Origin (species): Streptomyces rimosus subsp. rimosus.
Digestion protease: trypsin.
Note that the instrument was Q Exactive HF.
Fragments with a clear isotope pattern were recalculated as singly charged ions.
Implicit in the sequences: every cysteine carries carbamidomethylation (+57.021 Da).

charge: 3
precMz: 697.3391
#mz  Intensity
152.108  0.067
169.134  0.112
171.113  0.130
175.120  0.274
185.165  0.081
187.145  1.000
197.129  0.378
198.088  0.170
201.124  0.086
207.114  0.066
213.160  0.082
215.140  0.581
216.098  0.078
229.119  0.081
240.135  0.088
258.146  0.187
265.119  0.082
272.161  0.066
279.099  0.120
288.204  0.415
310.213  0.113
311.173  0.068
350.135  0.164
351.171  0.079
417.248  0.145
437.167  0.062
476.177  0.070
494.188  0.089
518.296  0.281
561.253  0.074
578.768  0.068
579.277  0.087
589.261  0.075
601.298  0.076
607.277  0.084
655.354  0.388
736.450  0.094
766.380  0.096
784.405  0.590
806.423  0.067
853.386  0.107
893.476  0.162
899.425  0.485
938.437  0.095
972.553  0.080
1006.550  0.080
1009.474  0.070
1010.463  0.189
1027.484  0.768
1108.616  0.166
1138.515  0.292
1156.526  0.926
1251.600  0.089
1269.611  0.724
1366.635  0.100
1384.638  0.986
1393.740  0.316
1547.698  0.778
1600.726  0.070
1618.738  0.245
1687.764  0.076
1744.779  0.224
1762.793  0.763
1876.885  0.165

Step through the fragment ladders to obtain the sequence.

With a charge of 3+, the precursor at m/z 697.3391 amounts to 2088.995 Da as a neutral molecule.

From the C-terminus, the y series, with water plus one proton (19.018) as its origin:
y1 175.120: +156.102 = R
y2 288.204: +113.084 = L/I
y3 417.248: +129.044 = E
y4 518.296: +101.048 = T
y5 655.354: +137.058 = H
y7 899.425: +244.071 = a gap that fits D + E, or M(+15.99) + P (order open)
y8 1027.484: +128.059 = Q
y9 1156.526: +129.042 = E
y10 1269.611: +113.085 = L/I
y11 1384.638: +115.027 = D
y12 1547.698: +163.060 = Y
y13 1618.738: +71.040 = A
y15 1762.793: +144.055 = a gap that fits G + S (order open)
The last y ion falls 327.21 short of MH+, which corresponds to a gap, left open

Combined: <gap 327.21><gap 144.055>AYDLEQ<gap 244.071>HTELR. These steps give only the mass of each gap. Leu and Ile weigh the same, so both are written L.

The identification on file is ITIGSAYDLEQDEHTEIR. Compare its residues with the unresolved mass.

ITI accounts for the 327.21 gap (calc. 327.216).
GS accounts for the 144.055 gap (calc. 144.053).
DE accounts for the 244.071 gap (calc. 244.070).
Total: 2088.996 Da calculated, 2088.995 Da from the precursor.

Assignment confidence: almost certain, 99%
Matched peaks: {"171.113": "int(IG)", "175.120": "y1", "187.145": "a2", "197.129": "b2-H2O", "198.088": "int(GSA-H2O)", "201.124": "int(DL-CO)", "215.140": "b2", "216.098": "int(GSA)", "229.119": "int(DL)", "240.135": "int(IGS-H2O)", "258.146": "int(IGS)", "272.161": "int(TIG)", "279.099": "int(YD)", "288.204": "y2", "310.213": "b3-H2O", "350.135": "int(AYD)", "417.248": "y3", "437.167": "int(SAYD)", "518.296": "y4", "578.768": "y9^2", "655.354": "y5", "766.380": "y6-H2O", "853.386": "y14^2", "899.425": "y7", "938.437": "y16^2", "1009.474": "y8-H2O", "1010.463": "y8-NH3", "1027.484": "y8", "1138.515": "y9-H2O", "1156.526": "y9", "1251.600": "y10-H2O", "1269.611": "y10", "1366.635": "y11-H2O", "1384.638": "y11", "1547.698": "y12", "1600.726": "y13-H2O", "1618.738": "y13", "1687.764": "y14-H2O", "1744.779": "y15-H2O", "1762.793": "y15"}